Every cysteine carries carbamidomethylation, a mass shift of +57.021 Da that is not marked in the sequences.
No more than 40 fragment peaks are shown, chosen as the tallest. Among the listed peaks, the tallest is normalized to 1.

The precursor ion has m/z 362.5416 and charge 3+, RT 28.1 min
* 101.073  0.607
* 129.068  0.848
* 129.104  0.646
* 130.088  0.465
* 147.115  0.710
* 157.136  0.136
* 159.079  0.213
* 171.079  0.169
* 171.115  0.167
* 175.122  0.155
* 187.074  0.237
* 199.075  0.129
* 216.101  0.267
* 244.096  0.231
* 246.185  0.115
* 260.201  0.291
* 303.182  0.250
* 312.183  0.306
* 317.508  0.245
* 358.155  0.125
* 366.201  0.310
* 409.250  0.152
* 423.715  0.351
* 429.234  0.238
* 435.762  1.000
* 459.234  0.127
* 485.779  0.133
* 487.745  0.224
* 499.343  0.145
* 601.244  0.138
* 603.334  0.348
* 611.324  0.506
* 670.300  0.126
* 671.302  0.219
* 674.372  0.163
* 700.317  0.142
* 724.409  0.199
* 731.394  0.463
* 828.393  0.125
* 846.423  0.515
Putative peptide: TNPERVELK
Reliability: 0.80
Close rivals: NTPDRLELK, 0.10
Observed mass: 1084.603 Da
Interpreted peaks for the first candidate: [(435.762, "y(7)++"), (147.115, "y(1)"), (130.088, "y(1)-NH3"), (260.201, "y(2)"), (216.101, "b(2)"), (199.075, "b(2)-NH3")]

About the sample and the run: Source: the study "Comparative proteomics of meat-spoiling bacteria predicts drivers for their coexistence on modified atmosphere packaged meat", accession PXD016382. Proteins were cut into peptides with trypsin. Tandem mass spectra were obtained on Q Exactive HF-X by means of HCD fragmentation.